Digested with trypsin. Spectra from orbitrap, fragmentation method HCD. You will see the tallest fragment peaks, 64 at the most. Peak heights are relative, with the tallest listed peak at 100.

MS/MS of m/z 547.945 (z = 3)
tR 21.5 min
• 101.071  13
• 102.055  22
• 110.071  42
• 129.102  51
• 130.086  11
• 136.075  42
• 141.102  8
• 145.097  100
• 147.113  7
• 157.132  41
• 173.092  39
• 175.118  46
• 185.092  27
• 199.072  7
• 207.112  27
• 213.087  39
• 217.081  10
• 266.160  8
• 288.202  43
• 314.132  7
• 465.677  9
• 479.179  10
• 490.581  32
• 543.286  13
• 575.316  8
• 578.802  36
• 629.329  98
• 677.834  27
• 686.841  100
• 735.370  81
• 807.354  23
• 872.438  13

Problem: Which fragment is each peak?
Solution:
y1 +R	175.118
y2 +I	288.202
y5 +GTE	575.316
y8 +PAE	872.438
y10++ +GR	543.286
y11++ +A	578.802
y12++ +T	629.329
y13++ +D	686.841
y14++ +P	735.370
y14+++	490.581
b2 +TA	173.092
y13-H2O++	677.834
a2	145.097
int PD-CO	185.092
int DT-H2O	199.072
int PD	213.087
int DT	217.081
int PDT	314.132
E immonium	102.055

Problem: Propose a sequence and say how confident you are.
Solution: TAPDTAGRPAEGTEIR, confident, 99%